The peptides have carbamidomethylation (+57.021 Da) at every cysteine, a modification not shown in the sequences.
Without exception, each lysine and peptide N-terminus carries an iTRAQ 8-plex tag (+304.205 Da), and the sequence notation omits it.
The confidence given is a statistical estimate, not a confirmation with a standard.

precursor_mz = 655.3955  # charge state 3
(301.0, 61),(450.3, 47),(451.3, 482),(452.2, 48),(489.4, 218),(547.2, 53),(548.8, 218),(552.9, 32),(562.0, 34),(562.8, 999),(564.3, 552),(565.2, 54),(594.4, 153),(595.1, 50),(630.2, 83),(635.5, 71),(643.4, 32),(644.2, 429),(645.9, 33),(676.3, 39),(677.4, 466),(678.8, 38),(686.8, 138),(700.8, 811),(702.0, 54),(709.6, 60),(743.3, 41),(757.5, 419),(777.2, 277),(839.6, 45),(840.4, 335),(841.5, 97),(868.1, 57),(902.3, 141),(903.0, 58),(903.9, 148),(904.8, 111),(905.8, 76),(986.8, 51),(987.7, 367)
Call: LETEPLHYLIK
Estimated probability: 99%
Runners-up: n/a
PTMs: only the fixed ones
Elemental formula: C78[13C]14H150N20[15N]2O24
Calculated monoisotopic mass: 1963.1604 Da
Bonds covered: 7 of 10
Source protein: SED5-binding protein 2 (SFB2, P53953)
Protein positions: 696-706
Organism: Saccharomyces cerevisiae
Order taken from the database: L1-E2, T3-E4, P5-L6
Assigned peaks:
b7++	562.8
b9++	700.8
y2+	564.3
y1+	451.3
y3+	677.4
b8++	644.2
b10++	757.5
y4+	840.4
b4+	777.2
y5++	489.4
y7++	594.4
y4+ isotope	841.5
y9++	709.6
y2+ isotope	565.2
b2+	547.2
y1+ isotope	452.2

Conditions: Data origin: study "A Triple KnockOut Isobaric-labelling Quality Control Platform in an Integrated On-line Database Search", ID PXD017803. The sample originates from Saccharomyces cerevisiae. Proteins were cut into peptides with trypsin. The spectra were recorded with CID fragmentation. Fragment masses are of low resolution, good to about 0.5 m/z.